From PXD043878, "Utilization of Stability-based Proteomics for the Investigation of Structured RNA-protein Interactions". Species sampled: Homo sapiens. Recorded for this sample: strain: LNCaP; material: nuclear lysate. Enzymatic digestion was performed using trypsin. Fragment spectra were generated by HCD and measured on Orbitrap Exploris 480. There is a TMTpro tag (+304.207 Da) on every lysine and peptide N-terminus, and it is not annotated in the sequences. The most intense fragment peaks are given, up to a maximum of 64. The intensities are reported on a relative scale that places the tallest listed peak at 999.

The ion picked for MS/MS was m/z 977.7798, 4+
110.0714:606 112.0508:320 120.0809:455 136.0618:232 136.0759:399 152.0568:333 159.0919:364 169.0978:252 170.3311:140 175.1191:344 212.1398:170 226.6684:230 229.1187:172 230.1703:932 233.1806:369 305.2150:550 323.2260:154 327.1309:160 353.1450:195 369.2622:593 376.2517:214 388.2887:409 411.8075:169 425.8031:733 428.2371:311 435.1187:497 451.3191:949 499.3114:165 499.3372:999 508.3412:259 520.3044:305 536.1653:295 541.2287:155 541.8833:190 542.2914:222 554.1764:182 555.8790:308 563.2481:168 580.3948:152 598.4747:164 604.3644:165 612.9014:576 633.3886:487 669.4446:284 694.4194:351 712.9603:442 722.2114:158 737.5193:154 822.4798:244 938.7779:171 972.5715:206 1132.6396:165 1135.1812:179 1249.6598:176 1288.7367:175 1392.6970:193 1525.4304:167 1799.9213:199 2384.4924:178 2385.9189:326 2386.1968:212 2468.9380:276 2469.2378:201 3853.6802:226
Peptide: KLFIGGLSFETTEESLRNYYEQWGK
Reliability: high, 90%
Theoretical neutral mass: 3907.0978 Da
Precursor error: -2.0 ppm
Bonds covered: 11 of 24
Source protein: Heterogeneous nuclear ribonucleoproteins A2/B1 (HNRNPA2B1, P22626)
Protein's organism: Homo sapiens
Observed mass: 3907.090 Da
Order taken from the database: F9-E21
Peak identities: 499.34 = b3(2+) | 451.32 = y1 | 425.80 = b2(2+) | 369.26 = b1(2+) | 612.90 = b6(2+) | 305.22 = intact tag | 120.08 = imm(F) | 712.96 = b8(2+) | 136.08 = imm(Y) | 159.09 = imm(W) | 694.42 = y3 | 555.88 = b4(2+) | 669.44 = b7(2+) | 508.34 = y2 | 822.48 = y4 | 737.52 = b1